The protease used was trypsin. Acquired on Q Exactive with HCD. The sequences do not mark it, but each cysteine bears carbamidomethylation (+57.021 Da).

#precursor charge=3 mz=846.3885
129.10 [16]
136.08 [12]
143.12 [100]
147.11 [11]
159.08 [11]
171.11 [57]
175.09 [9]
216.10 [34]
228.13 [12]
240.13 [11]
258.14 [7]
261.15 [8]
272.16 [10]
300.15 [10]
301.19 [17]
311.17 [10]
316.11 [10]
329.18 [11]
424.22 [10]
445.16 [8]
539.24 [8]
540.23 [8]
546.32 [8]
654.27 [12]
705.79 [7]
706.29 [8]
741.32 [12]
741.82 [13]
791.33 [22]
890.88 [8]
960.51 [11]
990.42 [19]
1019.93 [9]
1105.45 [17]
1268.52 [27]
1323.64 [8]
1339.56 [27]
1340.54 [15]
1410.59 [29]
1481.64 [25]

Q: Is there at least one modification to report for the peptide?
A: The answer is no.

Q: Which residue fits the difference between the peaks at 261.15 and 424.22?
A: The gap is 163.07, which matches tyrosine (Y), residue mass 163.06.

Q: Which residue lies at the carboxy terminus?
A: Residue: lysine (K).

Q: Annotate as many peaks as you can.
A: 143.12: a2, 171.11: b2, 216.10: internal TGG, 1410.59: y12, 1339.56: y11, 1268.52: y10, 1481.64: y13, 791.33: y6, 990.42: y8, 1105.45: y9, 301.19: a4, 129.10: y1-H2O, 741.82: y13++ iso1, 228.13: internal GGL, 654.27: y5, 741.32: y13++, 136.08: immonium Y, 329.18: b4, 159.08: internal TG, 240.13: internal VTG-H2O, 147.11: y1, 272.16: b3, 316.11: internal EDA, 300.15: internal GLE, 311.17: b4-H2O, 424.22: y3, 1019.93: y18++, 539.24: y4, 890.88: y16++, 706.29: y12++ iso1, 445.16: internal EEDA, 261.15: y2, 705.79: y12++, 258.14: internal VTG

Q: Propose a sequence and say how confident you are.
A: AVTGGLEEDALAAAYDAQHDDYNK
Estimated confidence: 99%